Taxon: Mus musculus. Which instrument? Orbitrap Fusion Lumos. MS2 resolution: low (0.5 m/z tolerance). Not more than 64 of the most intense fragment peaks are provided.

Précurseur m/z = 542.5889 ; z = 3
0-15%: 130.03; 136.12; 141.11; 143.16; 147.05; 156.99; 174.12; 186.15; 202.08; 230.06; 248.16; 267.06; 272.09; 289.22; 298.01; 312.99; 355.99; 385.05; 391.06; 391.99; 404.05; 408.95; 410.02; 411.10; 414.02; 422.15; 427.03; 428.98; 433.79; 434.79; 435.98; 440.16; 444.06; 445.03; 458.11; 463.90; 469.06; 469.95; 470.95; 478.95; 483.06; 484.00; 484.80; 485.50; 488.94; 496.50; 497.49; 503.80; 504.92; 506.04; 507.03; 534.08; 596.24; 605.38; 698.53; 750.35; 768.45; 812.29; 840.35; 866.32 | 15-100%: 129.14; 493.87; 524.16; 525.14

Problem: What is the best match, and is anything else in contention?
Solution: NSSQTGGKPGSS[Phospho]PITK - probable, 85%; or NSSQTGGKPGS[Phospho]SPITK - unlikely, 10%

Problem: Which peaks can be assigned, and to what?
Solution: 129.14 is y1-H2O | 866.32 is y8 | 147.05 is y1 | 272.09 is b3-NH3 | 840.35 is b9-NH3 | 768.45 is y8-H3PO4 | 458.11 is y4 or b10 2+ | 248.16 is y2 | 428.98 is b9 2+ | 202.08 is b2 | 433.79 is y8 2+ | 174.12 is a2 | 605.38 is y12 2+

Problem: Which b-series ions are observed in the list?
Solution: b2 and b9.

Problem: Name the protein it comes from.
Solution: Mediator of RNA polymerase II transcription subunit 1 (Med1, Q925J9), residues 1147 to 1162.

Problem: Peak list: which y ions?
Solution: y1, y2, y8 and y12.

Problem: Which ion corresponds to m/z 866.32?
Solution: At m/z 866.32: y8, corresponding to the last 8 residues (PGSSPITK), charge 1+.